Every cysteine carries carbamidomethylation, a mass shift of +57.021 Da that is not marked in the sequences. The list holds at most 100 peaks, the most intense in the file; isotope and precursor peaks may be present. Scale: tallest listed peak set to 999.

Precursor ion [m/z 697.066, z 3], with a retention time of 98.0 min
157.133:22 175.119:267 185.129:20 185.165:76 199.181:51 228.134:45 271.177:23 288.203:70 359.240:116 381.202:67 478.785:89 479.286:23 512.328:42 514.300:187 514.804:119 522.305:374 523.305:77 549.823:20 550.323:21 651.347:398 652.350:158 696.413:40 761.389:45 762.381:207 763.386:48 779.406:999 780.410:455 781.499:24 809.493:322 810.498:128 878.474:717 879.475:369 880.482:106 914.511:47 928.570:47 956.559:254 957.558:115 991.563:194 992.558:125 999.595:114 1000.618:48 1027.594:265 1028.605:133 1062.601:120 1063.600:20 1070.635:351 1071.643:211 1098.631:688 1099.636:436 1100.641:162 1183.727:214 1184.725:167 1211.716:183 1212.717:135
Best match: LLERPSLFAALVQEYALR
Chance of being right: 0.99
Modified residues: none
Matched intensity: 97%
Cleavages seen: 11 of 17
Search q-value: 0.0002
Measured neutral mass: 2088.176 Da
Order not fixed by the main ion series: L1-L7
Fragment matches:
157.133	int. AL-CO
175.119	y1
185.129	int. AL
199.181	a2
228.134	int. VQ
271.177	y2-NH3
288.203	y2
359.240	y3
381.202	y6-H2O++
478.785	b8++
479.286	b8++ 13C
514.300	b9++
514.804	b9++ 13C
522.305	y4
523.305	y4 13C
549.823	b10++
550.323	b10++ 13C
651.347	y5
652.350	y5 13C
761.389	y6-H2O
762.381	y6-NH3
763.386	y6-NH3 13C
779.406	y6
780.410	y6 13C
781.499	a7
809.493	b7
810.498	b7 13C
878.474	y7
879.475	y7 13C
880.482	y7 13C2
956.559	b8
957.558	b8 13C
991.563	y8
992.558	y8 13C
999.595	a9
1027.594	b9
1028.605	b9 13C
1062.601	y9
1063.600	y9 13C
1070.635	a10
1071.643	a10 13C
1098.631	b10
1099.636	b10 13C
1100.641	b10 13C2
1183.727	a11
1184.725	a11 13C
1211.716	b11
1212.717	b11 13C

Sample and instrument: Organism(s): Arabidopsis thaliana. Experimental condition: strain: Col-0; material: roots; treatment: naphthyl acetic acid; dose: 5 µM; time: 3 days after treatment (17 days growth); medium: 0.3x Murashige and Skoog, 1% sucrose, liquid; extract: anti-GFP co-immunoprecipitation of crosslinked microsomes. Digested with trypsin. Mass spectrometer: Q Exactive.